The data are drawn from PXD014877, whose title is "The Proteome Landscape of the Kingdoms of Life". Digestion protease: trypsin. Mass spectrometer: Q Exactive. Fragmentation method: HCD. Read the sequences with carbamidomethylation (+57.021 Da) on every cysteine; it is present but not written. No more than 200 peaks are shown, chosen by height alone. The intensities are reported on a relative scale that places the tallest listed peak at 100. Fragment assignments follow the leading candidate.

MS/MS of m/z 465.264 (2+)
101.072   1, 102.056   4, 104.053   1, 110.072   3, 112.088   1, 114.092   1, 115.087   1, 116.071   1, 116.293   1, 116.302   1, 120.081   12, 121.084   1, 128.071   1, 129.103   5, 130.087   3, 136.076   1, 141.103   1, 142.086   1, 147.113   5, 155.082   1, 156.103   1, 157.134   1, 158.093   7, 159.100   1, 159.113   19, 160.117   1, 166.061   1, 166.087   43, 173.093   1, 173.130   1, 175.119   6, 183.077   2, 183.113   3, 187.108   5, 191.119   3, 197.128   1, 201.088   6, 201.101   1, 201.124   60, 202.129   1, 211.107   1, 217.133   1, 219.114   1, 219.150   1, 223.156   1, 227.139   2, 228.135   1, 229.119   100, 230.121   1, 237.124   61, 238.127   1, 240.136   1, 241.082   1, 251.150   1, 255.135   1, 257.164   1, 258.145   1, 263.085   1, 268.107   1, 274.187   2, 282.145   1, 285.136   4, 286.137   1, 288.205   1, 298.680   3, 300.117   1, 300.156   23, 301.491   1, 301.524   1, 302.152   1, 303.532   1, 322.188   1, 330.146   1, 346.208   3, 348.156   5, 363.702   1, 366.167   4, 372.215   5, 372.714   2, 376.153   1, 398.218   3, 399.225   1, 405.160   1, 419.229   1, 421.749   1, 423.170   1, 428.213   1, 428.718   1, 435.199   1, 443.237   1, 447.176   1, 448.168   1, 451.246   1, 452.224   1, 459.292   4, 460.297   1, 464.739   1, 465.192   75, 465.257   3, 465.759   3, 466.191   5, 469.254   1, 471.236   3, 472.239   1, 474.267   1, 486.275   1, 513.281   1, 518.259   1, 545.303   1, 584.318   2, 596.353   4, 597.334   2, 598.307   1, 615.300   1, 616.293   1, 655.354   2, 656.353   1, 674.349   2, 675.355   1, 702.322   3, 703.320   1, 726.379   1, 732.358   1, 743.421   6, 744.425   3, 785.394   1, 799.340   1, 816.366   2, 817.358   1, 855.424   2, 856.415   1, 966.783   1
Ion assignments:
101.072	immonium Q
110.072	immonium H
120.081	immonium F
121.084	immonium F isotope
129.103	y1-H2O
130.087	y1-NH3
147.113	y1
159.113	a2
160.117	a2 isotope
187.108	b2
258.145	y2-NH3
298.680	y5++
346.208	y3
363.702	y6-NH3++
372.215	y6++
372.714	y6++ isotope
421.749	y7++
443.237	a4
459.292	y4
460.297	y4 isotope
471.236	b4
472.239	b4 isotope
584.318	b5
596.353	y5
655.354	b6
656.353	b6 isotope
743.421	y6
744.425	y6 isotope
Match: SVFHIAQK (prob. 0.99)
Molecular formula: C43H68N12O11; Intensity explained: 16%; Bonds covered: 7 of 7; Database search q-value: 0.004